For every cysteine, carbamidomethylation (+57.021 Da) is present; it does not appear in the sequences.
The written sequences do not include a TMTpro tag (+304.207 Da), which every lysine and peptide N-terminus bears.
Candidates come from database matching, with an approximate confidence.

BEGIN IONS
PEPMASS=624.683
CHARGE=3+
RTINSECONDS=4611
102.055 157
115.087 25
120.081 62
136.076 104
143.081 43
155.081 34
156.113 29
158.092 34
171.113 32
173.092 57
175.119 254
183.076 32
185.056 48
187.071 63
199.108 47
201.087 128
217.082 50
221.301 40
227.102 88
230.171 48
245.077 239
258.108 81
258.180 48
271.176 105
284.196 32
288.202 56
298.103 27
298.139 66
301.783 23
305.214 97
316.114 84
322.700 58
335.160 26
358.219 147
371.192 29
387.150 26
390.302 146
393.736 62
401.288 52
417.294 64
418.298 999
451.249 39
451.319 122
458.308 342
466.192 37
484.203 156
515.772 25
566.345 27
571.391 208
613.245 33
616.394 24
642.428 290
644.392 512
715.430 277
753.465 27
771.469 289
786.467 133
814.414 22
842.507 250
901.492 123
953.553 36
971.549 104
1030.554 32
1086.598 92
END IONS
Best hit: IPEAADEAEALGIIR, near certain
Modified residues: only the fixed ones
Formula: C76[13C]7H139N19[15N]2O27
Calculated monoisotopic mass: 1871.0325 Da
Explained intensity: 83%
Backbone bonds with an ion: 13 of 14
Stretches of unproven order: P2-E3
Ions assigned:
- imm(E), 102.055
- internal-AA-CO, 115.087
- internal-AA, 143.081
- y1-NH3, 158.092
- internal-LG, 171.113
- internal-EA-CO, 173.092
- y1, 175.119
- internal-EA-H2O, 183.076
- internal-AD, 187.071
- internal-PE-CO, 199.108
- internal-EA, 201.087
- internal-DE-CO, 217.082
- internal-PE, 227.102
- internal-DE, 245.077
- internal-AAD, 258.108
- y2-NH3, 271.176
- internal-LGI, 284.196
- y2, 288.202
- internal-ADE-H2O, 298.103
- internal-PEA, 298.139
- cleaved tag, 305.214
- internal-ADE, 316.114
- internal-EALG, 371.192
- internal-EAAD, 387.150
- a1, 390.302
- y3, 401.288
- b1, 418.298
- y4, 458.308
- internal-PEAAD, 484.203
- y5, 571.391
- internal-PEAADE, 613.245
- a3, 616.394
- y6, 642.428
- b3, 644.392
- b4, 715.430
- y7-H2O, 753.465
- y7, 771.469
- b5, 786.467
- y8, 842.507
- b6, 901.492
- y9, 971.549

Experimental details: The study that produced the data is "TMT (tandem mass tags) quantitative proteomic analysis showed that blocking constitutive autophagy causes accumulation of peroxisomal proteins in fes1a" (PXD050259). Derived from Arabidopsis thaliana. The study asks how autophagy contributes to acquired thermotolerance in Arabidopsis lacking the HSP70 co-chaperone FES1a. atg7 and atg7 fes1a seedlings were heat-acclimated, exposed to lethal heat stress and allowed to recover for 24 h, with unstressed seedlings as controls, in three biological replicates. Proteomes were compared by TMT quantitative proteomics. The sample: material: seedlings; medium: MS solid medium. The sample was digested using trypsin. Spectra were recorded on Q Exactive HF using HCD fragmentation.